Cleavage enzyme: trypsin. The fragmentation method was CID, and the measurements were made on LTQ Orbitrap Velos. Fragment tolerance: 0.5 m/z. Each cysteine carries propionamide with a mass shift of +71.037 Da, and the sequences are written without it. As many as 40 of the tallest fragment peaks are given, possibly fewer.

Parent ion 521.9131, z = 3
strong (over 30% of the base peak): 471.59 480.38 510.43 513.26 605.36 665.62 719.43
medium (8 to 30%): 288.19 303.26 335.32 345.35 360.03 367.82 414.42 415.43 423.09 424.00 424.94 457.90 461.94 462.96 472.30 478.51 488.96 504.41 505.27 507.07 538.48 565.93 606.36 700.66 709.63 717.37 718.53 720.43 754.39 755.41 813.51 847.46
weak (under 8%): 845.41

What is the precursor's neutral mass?
Neutral mass: 1562.717 Da; formula: (m/z − 1.00728) × 3.

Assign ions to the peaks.
  605.36 y5
  303.26 y5²⁺
  719.43 y6
  847.46 y7
  538.48 y9²⁺
  717.37 b6
  845.41 b7
  423.09 b7²⁺
  480.38 b8²⁺
  709.63 b12²⁺
  414.42 b7-H2O²⁺
  606.36 y5 isotope
  720.43 y6 isotope

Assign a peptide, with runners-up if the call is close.
YSHTPMQNPDFVK, 0.99